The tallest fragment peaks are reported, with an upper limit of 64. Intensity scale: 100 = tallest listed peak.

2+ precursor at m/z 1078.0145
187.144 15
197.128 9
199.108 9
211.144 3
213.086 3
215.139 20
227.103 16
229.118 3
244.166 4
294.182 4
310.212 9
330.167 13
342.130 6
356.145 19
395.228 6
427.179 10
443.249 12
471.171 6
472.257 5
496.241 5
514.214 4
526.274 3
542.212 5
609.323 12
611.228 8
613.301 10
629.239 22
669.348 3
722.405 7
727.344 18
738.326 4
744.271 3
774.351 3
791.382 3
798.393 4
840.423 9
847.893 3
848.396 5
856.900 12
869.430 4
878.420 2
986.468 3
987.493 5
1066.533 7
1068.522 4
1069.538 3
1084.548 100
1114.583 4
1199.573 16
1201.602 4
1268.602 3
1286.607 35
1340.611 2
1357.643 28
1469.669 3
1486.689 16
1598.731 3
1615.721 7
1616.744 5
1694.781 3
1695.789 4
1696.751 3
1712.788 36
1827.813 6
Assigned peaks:
294.182	y2 +FK
395.228	y3 +T
526.274	y4 +M
613.301	y5 +S
727.344	y6 +N
840.423	y7 +L
987.493	y8 +F
1084.548	y9 +P
1199.573	y10 +D
1286.607	y11 +S
1357.643	y12 +A
1486.689	y13 +E
1615.721	y14 +E
1712.788	y15 +P
856.900	y15++
1827.813	y16 +D
215.139	b2 +LT
443.249	b4 +LD
669.348	b6 +PE
798.393	b7 +E
869.430	b8 +A
1066.533	y9-H2O
1268.602	y11-H2O
1340.611	y12-NH3
1469.669	y13-NH3
1598.731	y14-NH3
1694.781	y15-H2O
847.893	y15-H2O++
848.396	y15-NH3++
197.128	b2-H2O
310.212	b3-H2O
187.144	a2
199.108	internal PE-CO
213.086	internal DP
227.103	internal PE
229.118	internal LD
330.167	internal TLD
342.130	internal DPE
356.145	internal PEE
427.179	internal PEEA
471.171	internal DPEE
472.257	internal PFLN
514.214	internal PEEAS
629.239	internal PEEASD
1695.789	y15-H2O isotope
Call: LTLDPEEASDPFLNSMTFK (prob. 0.99)
Modifications: none
Elemental formula: C96H147N21O33S
Precursor error: -2.2 ppm
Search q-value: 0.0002
Protein match: Putative metalloendopeptidase (PBR_1116, D8E026)
Position in protein: 219-237
Protein's organism: Segatella baroniae
Residues the ladder does not order: L1-T2, F18-K19

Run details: The sample originates from Segatella baroniae B14. Experimental condition: strain: B14; material: cells; medium: M2-B. Peptides were produced with trypsin as the protease. Instrument used: Q Exactive HF. Fragmentation used: HCD.